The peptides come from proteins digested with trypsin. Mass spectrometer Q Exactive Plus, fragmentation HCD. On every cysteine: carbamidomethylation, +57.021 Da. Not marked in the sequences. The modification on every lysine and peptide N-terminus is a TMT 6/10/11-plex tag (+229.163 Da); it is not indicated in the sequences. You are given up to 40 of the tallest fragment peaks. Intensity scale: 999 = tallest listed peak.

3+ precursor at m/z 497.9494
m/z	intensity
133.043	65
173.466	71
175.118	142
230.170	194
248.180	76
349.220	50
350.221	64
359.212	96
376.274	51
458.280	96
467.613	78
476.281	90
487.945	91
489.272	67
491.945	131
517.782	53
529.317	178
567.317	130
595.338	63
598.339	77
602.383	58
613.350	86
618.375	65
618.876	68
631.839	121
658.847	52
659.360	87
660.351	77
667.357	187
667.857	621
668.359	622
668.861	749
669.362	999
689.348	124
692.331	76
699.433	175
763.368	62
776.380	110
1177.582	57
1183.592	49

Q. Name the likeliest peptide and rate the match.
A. EVACSPSKR (99%)

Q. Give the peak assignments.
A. immonium C(cam) at 133.04; y1+ at 175.12; tag ion at 230.17; y4-NH3++ at 350.22; b1+ at 359.21; b2+ at 458.28; parent-H2O+++ at 491.95; y7++ at 517.78; b3+ at 529.32; y8++ at 567.32; y3-NH3+ at 602.38; b8++ at 659.36; b4+ at 689.35; y4-NH3+ at 699.43; b5+ at 776.38

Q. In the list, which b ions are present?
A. b1, b2, b3, b4, b5 and b8.

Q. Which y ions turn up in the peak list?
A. y1, y7 and y8.

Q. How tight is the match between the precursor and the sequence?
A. Taking 497.9500 as the calculated m/z, the error equals -1.2 ppm.

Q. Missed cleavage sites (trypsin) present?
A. Number missed: 1, directly after K8.